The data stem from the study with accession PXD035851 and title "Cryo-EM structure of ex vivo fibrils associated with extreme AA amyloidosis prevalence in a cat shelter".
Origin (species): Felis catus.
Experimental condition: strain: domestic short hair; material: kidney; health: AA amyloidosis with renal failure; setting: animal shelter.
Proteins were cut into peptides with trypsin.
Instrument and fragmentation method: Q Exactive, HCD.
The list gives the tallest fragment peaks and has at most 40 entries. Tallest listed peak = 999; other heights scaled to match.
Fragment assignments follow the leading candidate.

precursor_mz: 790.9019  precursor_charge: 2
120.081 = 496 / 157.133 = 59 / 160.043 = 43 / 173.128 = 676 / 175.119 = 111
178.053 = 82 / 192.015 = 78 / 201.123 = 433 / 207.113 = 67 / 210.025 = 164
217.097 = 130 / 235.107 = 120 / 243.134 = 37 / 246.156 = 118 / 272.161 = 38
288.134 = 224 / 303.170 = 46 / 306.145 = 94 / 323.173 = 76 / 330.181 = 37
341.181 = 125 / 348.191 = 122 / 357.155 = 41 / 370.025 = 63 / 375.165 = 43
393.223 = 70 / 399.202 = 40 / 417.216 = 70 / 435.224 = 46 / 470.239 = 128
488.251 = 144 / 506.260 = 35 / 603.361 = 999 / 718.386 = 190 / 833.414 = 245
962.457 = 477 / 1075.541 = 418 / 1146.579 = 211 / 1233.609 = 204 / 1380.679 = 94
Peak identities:
175.119  y1 +R
246.156  y2 +A
393.223  y3 +F
603.361  y5 +PL
718.386  y6 +D
833.414  y7 +D
962.457  y8 +E
1075.541  y9 +L
1146.579  y10 +A
1233.609  y11 +S
1380.679  y12 +F
201.123  b2 +SI
348.191  b3 +F
435.224  b4 +S
506.260  b5 +A
330.181  b3-H2O
488.251  b5-H2O
173.128  a2
207.113  FS-CO internal
217.097  FS-H2O internal
235.107  FS internal
243.134  LE internal
272.161  SAL internal
288.134  FSA-H2O internal
306.145  FSA internal
120.081  imm. F
Proposed peptides: {"SIFSALEDDPLFAR": "firm, 99%"}
Matched intensity: 85%
Backbone bonds with an ion: 11 of 13
Protein: Acyl-coenzyme A oxidase (ACOX3, A0ABI7Z2U2)
Taxon: Felis catus
Order taken from the database: S1-I2, P10-L11